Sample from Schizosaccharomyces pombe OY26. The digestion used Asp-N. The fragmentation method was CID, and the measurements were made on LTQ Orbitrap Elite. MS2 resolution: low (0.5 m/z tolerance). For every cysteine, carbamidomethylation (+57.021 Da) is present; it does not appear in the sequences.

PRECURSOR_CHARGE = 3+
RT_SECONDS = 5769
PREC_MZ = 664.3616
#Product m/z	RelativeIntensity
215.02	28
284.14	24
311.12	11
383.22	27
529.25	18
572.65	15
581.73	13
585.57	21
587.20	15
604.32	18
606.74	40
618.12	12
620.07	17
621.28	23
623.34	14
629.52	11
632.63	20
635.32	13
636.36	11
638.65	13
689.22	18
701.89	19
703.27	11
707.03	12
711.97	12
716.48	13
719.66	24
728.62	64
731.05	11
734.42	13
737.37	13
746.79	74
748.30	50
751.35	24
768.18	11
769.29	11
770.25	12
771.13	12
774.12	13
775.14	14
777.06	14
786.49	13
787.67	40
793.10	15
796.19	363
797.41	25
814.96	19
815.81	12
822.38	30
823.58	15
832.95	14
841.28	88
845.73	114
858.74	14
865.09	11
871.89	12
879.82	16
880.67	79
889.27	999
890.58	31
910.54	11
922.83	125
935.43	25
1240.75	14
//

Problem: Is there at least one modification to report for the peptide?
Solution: No modification to report.

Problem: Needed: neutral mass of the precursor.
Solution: First m/z − 1.00728, then × 3: 1990.063 Da.

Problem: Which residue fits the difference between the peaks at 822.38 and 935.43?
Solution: Gap 113.05: leucine or isoleucine (L/I), residue mass 113.08.

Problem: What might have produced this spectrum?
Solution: DVSVVDLTVKLAKPTNYE, very strong

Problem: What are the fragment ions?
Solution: y6 at 751.35, y7 +A at 822.38, y8 +L at 935.43, y11++ +TVK at 632.63, y14++ +VDL at 796.19, y15++ +V at 845.73, y16++ +S at 889.27, b2 +DV at 215.02, b11++ at 585.57, b16++ at 841.28, b17++ +Y at 922.83, b3-H2O at 284.14, b4-H2O at 383.22